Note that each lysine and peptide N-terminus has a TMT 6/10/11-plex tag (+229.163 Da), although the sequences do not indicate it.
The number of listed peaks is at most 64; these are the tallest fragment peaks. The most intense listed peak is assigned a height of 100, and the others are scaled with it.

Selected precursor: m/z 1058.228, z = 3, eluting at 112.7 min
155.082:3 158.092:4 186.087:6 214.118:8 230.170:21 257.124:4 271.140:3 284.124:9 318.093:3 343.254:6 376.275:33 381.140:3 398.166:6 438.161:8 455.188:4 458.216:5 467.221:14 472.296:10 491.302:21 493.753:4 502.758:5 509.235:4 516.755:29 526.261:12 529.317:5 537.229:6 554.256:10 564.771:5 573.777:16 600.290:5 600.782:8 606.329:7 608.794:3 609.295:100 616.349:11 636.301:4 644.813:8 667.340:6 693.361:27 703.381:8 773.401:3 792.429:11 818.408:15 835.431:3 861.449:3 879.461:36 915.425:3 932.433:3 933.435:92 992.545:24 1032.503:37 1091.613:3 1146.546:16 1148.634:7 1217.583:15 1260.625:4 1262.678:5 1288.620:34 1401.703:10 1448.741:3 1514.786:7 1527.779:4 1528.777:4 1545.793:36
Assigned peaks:
- y1 +K, 376.275
- y2 +D, 491.302
- y3 +D, 606.329
- y4 +S, 693.361
- y5 +V, 792.429
- y6 +S, 879.461
- y7 +I, 992.545
- y8 +V, 1091.613
- y9 +G, 1148.634
- y10 +N, 1262.678
- y12 +GE, 1448.741
- y13 +P, 1545.793
- y13^2, 773.401
- b1 +L, 343.254
- b2 +E, 472.296
- b3 +G, 529.317
- b4 +S, 616.349
- b5 +S, 703.381
- b6 +D, 818.408
- b7 +D, 933.435
- b8 +V, 1032.503
- b9 +N, 1146.546
- b10 +A, 1217.583
- b11 +A, 1288.620
- b12 +I, 1401.703
- b13 +L, 1514.786
- y6-H2O, 861.449
- y13-H2O, 1527.779
- y13-NH3, 1528.777
- b7-H2O, 915.425
- a11, 1260.625
- PG internal, 155.082
- NA-CO internal, 158.092
- NA internal, 186.087
- VN internal, 214.118
- NAA internal, 257.124
- NGV internal, 271.140
- PGE internal, 284.124
- SDD internal, 318.093
- PGEN internal, 398.166
- PGENG internal, 455.188
- PGENGV internal, 554.256
- intact tag, 230.170
First choice: LEGSSDDVNAAILIPGENGVISVSDDK, 99%
Modified residues: only the fixed ones | Chemical formula: C130[13C]8H228N32[15N]2O50 | Theoretical neutral mass: 3171.6553 Da | Matched intensity: 70% | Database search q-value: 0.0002 | Organism: Drosophila melanogaster | Measured neutral mass: 3171.662 Da | Order taken from the database: G16-E17

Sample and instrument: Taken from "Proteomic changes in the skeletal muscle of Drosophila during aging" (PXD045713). The specimen is from Drosophila melanogaster. The sample: run type: fraction series; strain: w1118; material: thorax (skeletal muscle), male; mixed conditions: age 1 week and 8 weeks; fraction: 8. Proteolysis: trypsin. MS/MS on Orbitrap Fusion, fragmentation by HCD.